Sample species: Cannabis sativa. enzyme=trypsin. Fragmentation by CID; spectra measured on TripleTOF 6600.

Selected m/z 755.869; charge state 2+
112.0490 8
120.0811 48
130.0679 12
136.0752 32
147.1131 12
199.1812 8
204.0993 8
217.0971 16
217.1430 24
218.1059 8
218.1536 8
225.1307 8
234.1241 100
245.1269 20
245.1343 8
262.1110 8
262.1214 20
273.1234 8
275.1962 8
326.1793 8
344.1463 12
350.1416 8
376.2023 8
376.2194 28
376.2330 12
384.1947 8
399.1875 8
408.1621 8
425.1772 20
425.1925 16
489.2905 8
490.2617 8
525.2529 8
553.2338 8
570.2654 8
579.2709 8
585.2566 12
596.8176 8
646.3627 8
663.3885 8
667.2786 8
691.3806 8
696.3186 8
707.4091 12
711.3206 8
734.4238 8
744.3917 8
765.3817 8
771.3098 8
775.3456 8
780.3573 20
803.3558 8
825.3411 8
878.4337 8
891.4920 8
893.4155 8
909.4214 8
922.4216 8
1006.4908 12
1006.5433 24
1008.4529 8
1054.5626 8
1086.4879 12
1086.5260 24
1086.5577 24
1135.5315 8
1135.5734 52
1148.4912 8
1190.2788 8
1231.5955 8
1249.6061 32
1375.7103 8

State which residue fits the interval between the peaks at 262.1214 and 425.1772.
Delta = 163.0558; match: tyrosine (Y) (residue mass 163.0633).

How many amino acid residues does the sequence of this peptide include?
Length: 13 residues.

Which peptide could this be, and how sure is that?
{"NFYTYDAFISAAK": 0.99}

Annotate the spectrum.
imm(F)	120.0811
imm(Y)	136.0752
y1	147.1131
y2	218.1536
a2	234.1241
b2	262.1214
y4	376.2194
b3-NH3	408.1621
b3	425.1772
y5	489.2905
y7	707.4091
y10	1086.5577
b9	1135.5315
y11-H2O	1231.5955
y11	1249.6061

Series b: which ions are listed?
b2, b3 and b9.